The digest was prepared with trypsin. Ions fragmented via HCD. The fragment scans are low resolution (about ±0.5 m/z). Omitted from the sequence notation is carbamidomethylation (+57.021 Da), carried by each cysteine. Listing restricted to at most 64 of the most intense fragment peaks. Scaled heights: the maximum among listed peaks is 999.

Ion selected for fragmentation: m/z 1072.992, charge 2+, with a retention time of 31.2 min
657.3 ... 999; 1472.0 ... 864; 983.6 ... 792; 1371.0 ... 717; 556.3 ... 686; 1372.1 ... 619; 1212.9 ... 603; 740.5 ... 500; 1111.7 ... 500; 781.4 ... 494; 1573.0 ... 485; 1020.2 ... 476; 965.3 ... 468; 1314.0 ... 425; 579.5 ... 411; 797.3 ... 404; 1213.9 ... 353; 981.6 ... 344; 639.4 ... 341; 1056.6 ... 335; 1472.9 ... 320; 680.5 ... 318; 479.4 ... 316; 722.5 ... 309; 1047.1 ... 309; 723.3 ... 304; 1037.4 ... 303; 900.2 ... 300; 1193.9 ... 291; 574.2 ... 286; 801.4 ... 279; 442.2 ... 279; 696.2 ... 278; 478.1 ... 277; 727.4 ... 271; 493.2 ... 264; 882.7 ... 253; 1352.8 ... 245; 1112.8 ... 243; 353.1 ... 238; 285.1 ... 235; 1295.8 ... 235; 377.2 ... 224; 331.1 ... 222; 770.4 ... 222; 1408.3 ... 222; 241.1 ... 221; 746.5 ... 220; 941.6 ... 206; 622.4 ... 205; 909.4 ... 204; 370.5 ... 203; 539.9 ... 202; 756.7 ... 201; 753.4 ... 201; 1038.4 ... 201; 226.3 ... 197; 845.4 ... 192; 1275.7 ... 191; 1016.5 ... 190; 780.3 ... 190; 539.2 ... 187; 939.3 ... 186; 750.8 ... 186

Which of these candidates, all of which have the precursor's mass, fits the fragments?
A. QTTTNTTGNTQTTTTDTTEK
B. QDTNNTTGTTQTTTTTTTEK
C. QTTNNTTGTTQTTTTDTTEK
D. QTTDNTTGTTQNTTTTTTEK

The peptide is QDTNNTTGTTQTTTTTTTEK (B). Matched b and y ions by option: 4 for A, 15 for B, 4 for C and 7 for D.

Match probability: 99%
Identified fragments: [(377.2, "y3"), (579.5, "y5"), (680.5, "y6"), (781.4, "y7"), (882.7, "y8"), (983.6, "y9"), (1111.7, "y10"), (1212.9, "y11"), (1314.0, "y12"), (1371.0, "y13"), (1472.0, "y14"), (1573.0, "y15"), (1295.8, "y12-H2O"), (1352.8, "y13-H2O"), (226.3, "b2-H2O"), (442.2, "b4-NH3"), (1016.5, "b10-H2O"), (556.3, "b5-NH3 or y10^2"), (657.3, "b6-NH3 or y12^2"), (1112.8, "y10 M+1"), (1213.9, "y11 M+1"), (1372.1, "y13 M+1"), (1472.9, "y14 M+1")]